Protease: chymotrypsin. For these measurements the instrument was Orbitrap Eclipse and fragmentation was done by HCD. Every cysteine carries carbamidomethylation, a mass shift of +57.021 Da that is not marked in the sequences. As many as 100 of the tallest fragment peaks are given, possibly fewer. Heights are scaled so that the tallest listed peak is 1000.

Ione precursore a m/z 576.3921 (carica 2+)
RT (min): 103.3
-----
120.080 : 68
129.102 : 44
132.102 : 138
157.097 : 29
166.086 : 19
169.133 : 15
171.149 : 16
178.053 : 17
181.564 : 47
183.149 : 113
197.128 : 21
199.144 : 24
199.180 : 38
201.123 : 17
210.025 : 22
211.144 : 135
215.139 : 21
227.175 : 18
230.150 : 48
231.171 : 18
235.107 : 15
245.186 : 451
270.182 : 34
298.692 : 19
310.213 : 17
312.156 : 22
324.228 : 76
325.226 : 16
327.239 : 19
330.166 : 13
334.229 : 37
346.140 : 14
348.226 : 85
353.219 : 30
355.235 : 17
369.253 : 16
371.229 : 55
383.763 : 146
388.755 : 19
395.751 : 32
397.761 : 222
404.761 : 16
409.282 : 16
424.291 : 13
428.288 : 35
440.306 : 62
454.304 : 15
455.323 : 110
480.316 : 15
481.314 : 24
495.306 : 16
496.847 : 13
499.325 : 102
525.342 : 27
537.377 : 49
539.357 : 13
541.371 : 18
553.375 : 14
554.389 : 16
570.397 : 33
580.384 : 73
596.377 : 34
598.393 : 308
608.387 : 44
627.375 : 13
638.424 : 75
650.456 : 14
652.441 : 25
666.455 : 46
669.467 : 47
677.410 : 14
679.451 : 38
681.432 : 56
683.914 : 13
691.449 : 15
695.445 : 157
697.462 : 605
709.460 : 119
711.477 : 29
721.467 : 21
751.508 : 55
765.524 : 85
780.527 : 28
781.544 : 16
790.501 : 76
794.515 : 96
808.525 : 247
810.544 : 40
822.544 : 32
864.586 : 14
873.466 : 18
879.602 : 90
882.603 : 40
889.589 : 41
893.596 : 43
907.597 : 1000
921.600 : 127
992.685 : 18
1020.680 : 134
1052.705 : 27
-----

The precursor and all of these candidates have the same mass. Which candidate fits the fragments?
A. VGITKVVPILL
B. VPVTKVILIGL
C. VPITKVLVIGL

A, which is VGITKVVPILL. Ion matches (b and y): 17 for A, 6 for B and 9 for C.

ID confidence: secure, 99%
Ion assignments: 129.102 -> a2, 132.102 -> y1, 157.097 -> b2, 169.133 -> internal VP-CO, 171.149 -> internal VV-CO, 183.149 -> internal PI-CO, 197.128 -> internal VP, 199.144 -> internal VV, 211.144 -> internal PI, 215.139 -> internal IT, 227.175 -> y2-H2O, 230.150 -> internal TK, 245.186 -> y2, 270.182 -> b3, 310.213 -> internal VPI, 324.228 -> internal PIL, 327.239 -> internal KVV, 353.219 -> b4-H2O, 371.229 -> b4, 388.755 -> b8-H2O 2+, 397.761 -> b8 2+, 409.282 -> internal VVPI, 424.291 -> internal KVVP, 428.288 -> internal TKVV, 454.304 -> b9 2+, 455.323 -> y4, 481.314 -> b5-H2O, 499.325 -> b5, 554.389 -> y5, 570.397 -> a6, 580.384 -> b6-H2O, 598.393 -> b6, 669.467 -> a7, 679.451 -> b7-H2O, 697.462 -> b7, 794.515 -> b8, 864.586 -> y8-H2O, 879.602 -> a9, 882.603 -> y8, 889.589 -> b9-H2O, 907.597 -> b9, 992.685 -> a10, 1020.680 -> b10, 1052.705 -> y10